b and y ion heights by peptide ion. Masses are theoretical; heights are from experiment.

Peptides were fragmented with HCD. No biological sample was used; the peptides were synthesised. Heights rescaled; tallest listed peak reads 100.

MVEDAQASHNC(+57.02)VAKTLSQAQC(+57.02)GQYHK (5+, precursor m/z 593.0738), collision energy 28
147.113 18 y1
231.116 100 b2
284.172 19 y2
316.661 6 y5(2+)
360.159 8 b3
396.677 18 y6(2+)
447.235 15 y3
460.706 9 y7(2+)
475.186 6 b4
496.224 16 y8(2+)
516.924 3 y13(3+)
542.230 3 b10(2+)
546.223 3 b5
560.254 4 y9(2+)
575.294 11 y4
603.770 17 y10(2+)
614.954 3 b17(3+)
622.245 4 b11(2+)
632.315 48 y5
657.640 4 b18(3+)
660.312 9 y11(2+)
664.984 6 y17(3+)
674.281 3 b6
681.319 3 b19(3+)
710.670 11 y18(3+)
710.836 17 y12(2+)
739.681 21 y19(3+)
763.360 38 y20(3+)
774.883 9 y13(2+)
792.346 71 y6
806.046 14 y21(3+)
810.402 12 y14(2+)
829.725 23 y22(3+)
868.068 45 y23(3+)
911.082 17 y24(3+)
920.404 15 y7
991.441 12 y8
996.973 3 y17(2+)
1206.532 6 y10

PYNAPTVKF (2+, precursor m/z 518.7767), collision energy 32
166.086 19 y1
261.123 71 b2
294.181 94 y2
296.179 1 y5(2+)
375.166 94 b3
393.250 16 y3
436.237 2 b8(2+)
446.203 100 b4
494.297 5 y4
543.256 8 b5
591.350 97 y5
644.304 25 b6
662.387 37 y6
743.372 22 b7
776.430 99 y7
871.467 3 b8
939.493 83 y8

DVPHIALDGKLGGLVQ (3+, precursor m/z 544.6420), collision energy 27
147.076 100 y1
215.103 11 b2
246.145 16 y2
312.155 1 b3
317.171 1 b6(2+)
449.214 7 b4
473.272 1 y5
523.785 1 b10(2+)
562.298 13 b5
580.327 6 b11(2+)
586.356 1 y6
608.838 3 b12(2+)
633.336 15 b6
637.349 10 b13(2+)
660.885 1 y13(2+)
693.891 45 b14(2+)
709.412 15 y14(2+)
743.425 45 b15(2+)
746.420 12 b7
771.472 3 y8
861.446 11 b8
886.499 3 y9
918.468 5 b9
999.583 1 y10
1046.563 5 b10
1070.620 1 y11
1159.647 2 b11
1183.704 1 y12
1273.690 1 b13
1386.774 1 b14

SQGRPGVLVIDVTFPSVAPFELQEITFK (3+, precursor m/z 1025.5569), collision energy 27
147.113 7 y1
216.098 8 b2
294.181 9 y2
395.229 18 y3
398.227 7 b8(2+)
429.220 11 b4
447.761 25 b9(2+)
504.303 21 b10(2+)
508.313 4 y4
561.817 59 b11(2+)
611.351 29 b12(2+)
626.335 34 y10(2+)
637.356 4 y5
661.875 48 b13(2+)
682.363 10 b7
735.409 23 b14(2+)
765.414 11 y6
783.936 6 b15(2+)
795.447 12 b8
803.430 78 y14(2+)
827.452 6 b16(2+)
876.964 24 y15(2+)
876.986 24 b17(2+)
878.498 12 y7
894.516 35 b9
912.504 17 b18(2+)
1122.627 19 b11
1221.695 10 b12
1251.662 100 y10
1322.699 68 y11
1323.725 43 y24(2+)
1469.811 50 b14
1508.800 10 y13
1605.852 73 y14
1752.921 10 y15
1752.964 10 b17
1824.001 5 b18

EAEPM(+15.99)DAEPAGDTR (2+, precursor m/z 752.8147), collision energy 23
276.167 5 y2
330.130 4 b3
448.215 3 y4
588.253 100 y11(2+)
616.305 20 y6
652.775 6 y12(2+)
745.348 7 y7
816.385 3 y8
889.324 6 b8
931.412 4 y9
1175.500 10 y11

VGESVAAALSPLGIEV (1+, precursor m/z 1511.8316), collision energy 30
247.129 5 y2
286.140 6 b3
373.172 7 b4
543.277 8 b6
614.314 15 b7
627.371 100 y6
685.352 33 b8
714.403 29 y7
798.436 18 b9
885.468 13 b10

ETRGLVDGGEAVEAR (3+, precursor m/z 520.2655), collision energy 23
175.119 4 y1
237.637 8 y4(2+)
246.156 18 y2
273.156 12 y5(2+)
279.156 1 b5(2+)
328.690 3 b6(2+)
337.677 3 y6(2+)
366.188 3 y7(2+)
375.199 58 y3
386.203 4 b7(2+)
387.199 1 b3
394.698 4 y8(2+)
414.714 4 b8(2+)
443.225 9 b9(2+)
444.220 2 b4
452.212 6 y9(2+)
474.267 78 y4
501.746 2 y10(2+)
507.746 32 b10(2+)
543.265 19 b11(2+)
545.304 100 y5
557.304 13 b5
592.799 2 b12(2+)
656.373 32 b6
664.849 4 y13(2+)
674.347 18 y6
731.368 11 y7
771.400 21 b7
788.390 14 y8
828.421 11 b8
885.442 20 b9
903.417 14 y9
1014.485 17 b10
1085.522 11 b11

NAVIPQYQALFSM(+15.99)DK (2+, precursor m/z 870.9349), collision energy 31
147.113 1 y1
186.087 26 b2
262.140 1 y2
285.156 100 b3
398.240 6 b4
409.175 1 y3
496.207 7 y4
623.792 1 y10(2+)
643.276 9 y5
672.319 17 y11(2+)
728.861 2 y12(2+)
756.360 6 y6
827.397 7 y7
955.455 4 y8
985.510 1 b9
1118.519 9 y9
1246.577 2 y10
1343.630 41 y11
1456.714 5 y12
1555.782 1 y13

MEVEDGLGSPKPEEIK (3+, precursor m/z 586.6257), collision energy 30
147.113 26 y1
260.197 26 y2
261.090 77 b2
360.159 10 b3
389.239 2 y3
420.745 3 y7(2+)
492.772 7 y9(2+)
549.314 4 y10(2+)
577.824 22 y11(2+)
615.335 18 y5
635.338 27 y12(2+)
699.859 59 y13(2+)
749.393 100 y14(2+)
813.915 42 y15(2+)
840.483 17 y7
927.515 6 y8
984.536 20 y9
1269.668 4 y12

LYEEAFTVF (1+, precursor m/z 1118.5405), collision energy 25
265.155 16 y2
277.155 20 b2
366.202 5 y3
406.197 26 b3
513.271 18 y4
535.240 50 b4
606.277 100 b5
753.345 87 b6
854.393 81 b7
953.461 52 b8

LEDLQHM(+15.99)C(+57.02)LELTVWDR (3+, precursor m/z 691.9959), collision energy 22
175.119 4 y1
243.134 36 b2
290.146 3 y2
338.674 3 y5(2+)
358.161 9 b3
395.216 4 y6(2+)
471.245 8 b4
476.225 45 y3
522.218 17 b8(2+)
575.294 36 y4
578.760 24 b9(2+)
599.304 4 b5
643.281 79 b10(2+)
676.341 66 y5
699.823 38 b11(2+)
736.362 8 b6
738.342 14 y11(2+)
750.347 25 b12(2+)
789.425 47 y6
799.881 9 b13(2+)
802.371 11 y12(2+)
858.913 14 y13(2+)
916.427 100 y14(2+)
918.468 36 y7
980.948 18 y15(2+)
1043.428 8 b8
1156.513 3 b9
1285.555 4 b10